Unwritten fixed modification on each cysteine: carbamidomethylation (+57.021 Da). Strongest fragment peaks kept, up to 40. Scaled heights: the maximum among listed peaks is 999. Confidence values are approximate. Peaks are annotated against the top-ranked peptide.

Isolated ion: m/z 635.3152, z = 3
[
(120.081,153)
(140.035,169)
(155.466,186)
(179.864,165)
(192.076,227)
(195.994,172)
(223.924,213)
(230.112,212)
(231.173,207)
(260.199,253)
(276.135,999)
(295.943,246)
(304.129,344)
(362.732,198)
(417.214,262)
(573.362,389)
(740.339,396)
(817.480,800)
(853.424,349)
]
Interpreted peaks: 260.20 [y2] | 573.36 [y5] | 817.48 [y7] | 230.11 [b2]
First choice: TQDQIDEEQMLLAELK (probable, 90%)
Modifications: none
Molecular formula: C80H134N20O31S
Precursor mass error: -0.4 ppm
Matched intensity: 28%
Cleavages seen: 4 of 15
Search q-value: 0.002
Source protein: DNA methyltransferase 1-associated protein 1 (LOC113497608, A0A7E5VXE6)
Location: 236-251
Protein's organism: Trichoplusia ni
Observed mass: 1902.924 Da

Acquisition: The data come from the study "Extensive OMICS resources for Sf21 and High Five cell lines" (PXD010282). The study's record names Spodoptera frugiperda and Trichoplusia ni. Experimental condition: strain: High Five; material: cells; extract: tryptic peptides, high pH reversed-phase prefractionated; method: MaxQuant Andromeda peak list, HCD FTMS. Proteins were cut into peptides with trypsin. The software merged each recognised isotope cluster into one peak at charge 1.